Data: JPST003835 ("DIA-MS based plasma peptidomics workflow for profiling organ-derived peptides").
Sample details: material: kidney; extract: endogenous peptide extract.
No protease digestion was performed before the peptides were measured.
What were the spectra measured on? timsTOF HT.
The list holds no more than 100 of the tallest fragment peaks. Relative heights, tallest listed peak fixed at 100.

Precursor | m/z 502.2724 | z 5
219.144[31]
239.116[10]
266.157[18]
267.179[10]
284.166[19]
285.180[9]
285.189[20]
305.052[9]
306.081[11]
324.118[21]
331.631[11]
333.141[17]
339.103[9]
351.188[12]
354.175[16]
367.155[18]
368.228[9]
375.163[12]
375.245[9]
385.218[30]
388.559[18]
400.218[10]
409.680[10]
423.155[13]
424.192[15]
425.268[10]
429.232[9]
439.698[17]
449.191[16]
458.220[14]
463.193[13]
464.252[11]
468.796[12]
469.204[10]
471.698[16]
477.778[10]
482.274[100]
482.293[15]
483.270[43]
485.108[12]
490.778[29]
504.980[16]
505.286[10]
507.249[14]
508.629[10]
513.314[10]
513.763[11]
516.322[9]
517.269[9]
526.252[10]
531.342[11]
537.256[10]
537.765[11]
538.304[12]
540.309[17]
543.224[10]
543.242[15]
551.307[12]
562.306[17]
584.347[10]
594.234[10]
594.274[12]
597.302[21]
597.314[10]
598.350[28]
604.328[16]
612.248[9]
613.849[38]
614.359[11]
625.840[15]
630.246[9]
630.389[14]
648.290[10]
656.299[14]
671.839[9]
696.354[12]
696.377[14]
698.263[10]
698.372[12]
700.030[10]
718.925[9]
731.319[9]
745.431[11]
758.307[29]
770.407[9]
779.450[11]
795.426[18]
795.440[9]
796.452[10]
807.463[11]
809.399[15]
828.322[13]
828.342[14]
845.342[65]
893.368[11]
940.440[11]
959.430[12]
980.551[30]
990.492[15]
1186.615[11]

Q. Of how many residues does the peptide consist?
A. A total of 22 residues.

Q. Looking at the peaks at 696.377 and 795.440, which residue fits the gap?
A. The separation is 99.063, consistent with valine (V) at residue mass 99.068.

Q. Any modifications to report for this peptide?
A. No, none.

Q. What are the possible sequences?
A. IIFEEHSQSPLFVGKVVDPTHK
Confidence: very high, 99%

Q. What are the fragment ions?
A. 284.166 = y2 | 385.218 = y3 | 482.274 = y4 | 490.778 = y9^2 | 508.629 = y14^3 | 540.309 = y10^2 | 543.224 = int(FEEH) | 551.307 = y15^3 | 597.302 = y5 | 613.849 = y11^2 | 696.377 = y6 | 718.925 = y13^2 | 795.440 = y7 | 980.551 = y9

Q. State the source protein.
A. Alpha-1-antitrypsin 1-5 (Serpina1e, Q00898), residues 392 to 413.

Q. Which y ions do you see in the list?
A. y2, y3, y4, y5, y6, y7, y9, y10, y11, y13, y14 and y15.